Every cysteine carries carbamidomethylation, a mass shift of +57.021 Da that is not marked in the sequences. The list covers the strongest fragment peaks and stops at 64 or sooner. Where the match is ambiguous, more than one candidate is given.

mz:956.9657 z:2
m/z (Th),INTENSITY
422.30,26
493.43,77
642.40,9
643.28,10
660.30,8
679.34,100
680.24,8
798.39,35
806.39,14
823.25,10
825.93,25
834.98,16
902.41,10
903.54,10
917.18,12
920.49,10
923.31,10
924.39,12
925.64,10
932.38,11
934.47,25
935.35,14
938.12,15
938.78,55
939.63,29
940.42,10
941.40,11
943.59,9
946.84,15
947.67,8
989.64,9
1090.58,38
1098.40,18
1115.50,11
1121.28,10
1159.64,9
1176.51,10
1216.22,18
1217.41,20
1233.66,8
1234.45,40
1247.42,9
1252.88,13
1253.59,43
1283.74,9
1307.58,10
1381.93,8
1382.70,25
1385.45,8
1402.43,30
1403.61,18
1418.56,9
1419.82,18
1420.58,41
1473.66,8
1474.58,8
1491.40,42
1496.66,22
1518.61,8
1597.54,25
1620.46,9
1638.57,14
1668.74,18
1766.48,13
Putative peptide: MIATNEYEYLWAFQK[+6.0201] (confidence 99%)
Precursor mass error: -0.2 ppm | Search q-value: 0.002 | Protein: DBF2 kinase activator protein MOB1 (MOB1, P40484) | Protein positions: 187-201
Assigned peaks: 643.28 is b6-NH3, 660.30 is b6, 798.39 is y6, 806.39 is b7-NH3, 823.25 is b7, 834.98 is y13++, 924.39 is a8, 1090.58 is y8, 1098.40 is b9-NH3, 1115.50 is b9, 1253.59 is y9, 1382.70 is y10, 1496.66 is y11, 1668.74 is y13

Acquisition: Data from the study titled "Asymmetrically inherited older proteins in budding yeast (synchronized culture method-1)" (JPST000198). Taxonomy: Saccharomyces cerevisiae. Sample details: material: daughter cells; treatment: alpha-factor synchronization; time: one cell cycle after G1 release; fraction: fraction 5. For digestion, trypsin was used. Instrument of acquisition: LTQ Orbitrap. MS2 resolution: low (0.5 m/z tolerance).